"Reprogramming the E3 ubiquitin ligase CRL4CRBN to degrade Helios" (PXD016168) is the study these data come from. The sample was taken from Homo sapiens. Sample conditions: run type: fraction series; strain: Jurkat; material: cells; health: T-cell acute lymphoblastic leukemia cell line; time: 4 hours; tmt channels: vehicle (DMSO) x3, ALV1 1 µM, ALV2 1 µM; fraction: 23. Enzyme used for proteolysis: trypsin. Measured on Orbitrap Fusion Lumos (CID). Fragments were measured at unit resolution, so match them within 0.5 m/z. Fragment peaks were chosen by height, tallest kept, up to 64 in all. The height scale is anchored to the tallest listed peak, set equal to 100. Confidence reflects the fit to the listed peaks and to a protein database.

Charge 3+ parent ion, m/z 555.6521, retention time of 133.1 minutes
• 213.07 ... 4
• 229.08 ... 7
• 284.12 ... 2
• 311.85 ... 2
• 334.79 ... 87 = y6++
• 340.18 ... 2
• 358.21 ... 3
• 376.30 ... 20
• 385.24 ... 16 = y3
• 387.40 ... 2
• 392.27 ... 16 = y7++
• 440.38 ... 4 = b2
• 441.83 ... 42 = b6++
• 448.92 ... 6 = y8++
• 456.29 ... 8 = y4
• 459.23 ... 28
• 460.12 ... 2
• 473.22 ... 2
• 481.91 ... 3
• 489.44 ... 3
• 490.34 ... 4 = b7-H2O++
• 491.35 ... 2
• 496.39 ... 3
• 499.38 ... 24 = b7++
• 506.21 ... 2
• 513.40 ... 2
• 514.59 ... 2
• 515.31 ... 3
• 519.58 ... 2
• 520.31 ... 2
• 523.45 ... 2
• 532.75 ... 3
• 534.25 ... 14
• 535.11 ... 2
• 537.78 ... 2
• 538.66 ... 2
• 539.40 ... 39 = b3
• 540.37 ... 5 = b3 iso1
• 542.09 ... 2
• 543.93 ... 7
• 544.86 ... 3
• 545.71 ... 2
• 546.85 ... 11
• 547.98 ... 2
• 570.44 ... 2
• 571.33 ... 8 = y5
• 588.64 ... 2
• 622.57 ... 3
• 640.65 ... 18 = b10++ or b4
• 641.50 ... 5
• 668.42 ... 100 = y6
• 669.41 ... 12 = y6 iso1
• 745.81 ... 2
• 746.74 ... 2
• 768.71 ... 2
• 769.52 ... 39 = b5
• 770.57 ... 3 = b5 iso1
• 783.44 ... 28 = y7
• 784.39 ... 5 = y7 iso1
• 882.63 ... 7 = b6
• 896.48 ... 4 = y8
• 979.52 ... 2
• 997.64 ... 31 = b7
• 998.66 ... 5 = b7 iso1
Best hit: (+229.16)-PLVTELDPDAPIR
P(correct): 99%
Formula: C72[13C]4H126N17[15N]O23
Calculated monoisotopic mass: 1663.9348 Da
Precursor error: -0.2 ppm
Matched intensity: 75%
Bond coverage: 8 of 12
From protein: Nuclear pore complex protein Nup107 (NUP107, P57740)
Protein's organism: Homo sapiens
Precursor neutral mass: 1663.934 Da